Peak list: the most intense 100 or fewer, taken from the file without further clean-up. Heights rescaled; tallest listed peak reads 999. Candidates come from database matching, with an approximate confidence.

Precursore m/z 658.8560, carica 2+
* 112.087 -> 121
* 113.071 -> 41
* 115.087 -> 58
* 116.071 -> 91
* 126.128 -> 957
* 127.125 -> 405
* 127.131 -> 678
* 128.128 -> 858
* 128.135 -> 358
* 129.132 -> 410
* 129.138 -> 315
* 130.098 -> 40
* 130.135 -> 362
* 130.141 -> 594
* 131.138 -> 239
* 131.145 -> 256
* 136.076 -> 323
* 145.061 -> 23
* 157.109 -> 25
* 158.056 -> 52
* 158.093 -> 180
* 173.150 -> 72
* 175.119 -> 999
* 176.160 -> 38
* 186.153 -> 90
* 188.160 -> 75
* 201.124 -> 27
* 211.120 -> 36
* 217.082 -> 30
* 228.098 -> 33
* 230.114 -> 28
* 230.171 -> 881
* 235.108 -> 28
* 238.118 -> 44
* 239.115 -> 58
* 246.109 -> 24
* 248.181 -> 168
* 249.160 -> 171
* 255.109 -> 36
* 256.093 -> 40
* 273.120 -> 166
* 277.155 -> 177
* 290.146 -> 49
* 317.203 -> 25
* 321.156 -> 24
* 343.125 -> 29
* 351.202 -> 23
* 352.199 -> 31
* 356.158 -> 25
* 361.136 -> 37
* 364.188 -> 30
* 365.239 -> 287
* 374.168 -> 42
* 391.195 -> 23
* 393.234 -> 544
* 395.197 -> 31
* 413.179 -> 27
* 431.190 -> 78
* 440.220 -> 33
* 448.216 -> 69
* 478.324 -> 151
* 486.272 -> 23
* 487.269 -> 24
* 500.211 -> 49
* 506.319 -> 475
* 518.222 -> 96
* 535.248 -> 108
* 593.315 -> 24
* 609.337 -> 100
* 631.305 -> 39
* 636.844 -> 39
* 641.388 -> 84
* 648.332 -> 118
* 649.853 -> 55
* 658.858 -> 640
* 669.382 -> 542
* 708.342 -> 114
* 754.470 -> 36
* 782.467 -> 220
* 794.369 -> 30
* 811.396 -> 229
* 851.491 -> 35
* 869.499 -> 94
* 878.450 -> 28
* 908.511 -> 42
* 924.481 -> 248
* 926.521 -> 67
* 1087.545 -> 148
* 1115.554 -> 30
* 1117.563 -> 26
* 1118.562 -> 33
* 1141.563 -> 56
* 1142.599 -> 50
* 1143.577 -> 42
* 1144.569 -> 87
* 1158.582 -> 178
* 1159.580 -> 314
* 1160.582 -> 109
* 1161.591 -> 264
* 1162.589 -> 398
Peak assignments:
175.12,y1+
126.13,tag reporter
230.17,cleaved tag
128.13,tag reporter
127.13,tag reporter
658.86,prec++
130.14,tag reporter
393.23,b1+
669.38,b3+
506.32,b2+
129.13,tag reporter
127.13,tag reporter
130.14,tag reporter
128.14,tag reporter
136.08,imm. Y
129.14,tag reporter
365.24,a1+
131.15,tag reporter
924.48,y8+
131.14,tag reporter
811.40,y7+
782.47,b4+
158.09,y1-NH3+
277.16,IY internal
249.16,IY-CO internal
273.12,y2-NH3+
478.32,a2+
112.09,imm. R-NH3
648.33,y6+
535.25,y5+
518.22,y5-NH3+
869.50,b5+
641.39,a3+
431.19,y4-NH3+
448.22,y4+
926.52,b6+
649.85,prec-H2O++
1142.60,b8+
290.15,y2+
374.17,y3-NH3+
908.51,b6-H2O+
631.31,y6-NH3+
361.14,SGTD internal
754.47,a4+
851.49,b5-H2O+
228.10,SGT-H2O internal
364.19,YLS internal
217.08,TD internal
794.37,y7-NH3+
201.12,LS internal
157.11,y1-H2O+
246.11,SGT internal
145.06,SG internal
391.20,y3+
Best hit: (tmt)-YIYLSGTDR - 99%
Elemental formula: C57[13C]4H94N13[15N]O18; Precursor mass error: -0.0 ppm; From protein: Profilin (chic, P25843); Location: 68-76; Organism: Drosophila melanogaster

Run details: The sample was taken from Drosophila melanogaster. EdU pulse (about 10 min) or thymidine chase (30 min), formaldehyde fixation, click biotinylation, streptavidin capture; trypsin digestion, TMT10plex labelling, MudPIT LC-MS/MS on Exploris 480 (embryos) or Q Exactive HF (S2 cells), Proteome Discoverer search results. Recorded for this sample: extract: iPOND streptavidin pull-down of EdU-labelled nascent chromatin; multiplexed conditions: EdU pulse and thymidine chase replicates. Proteolytic enzyme: trypsin. Tandem mass spectra were obtained by HCD.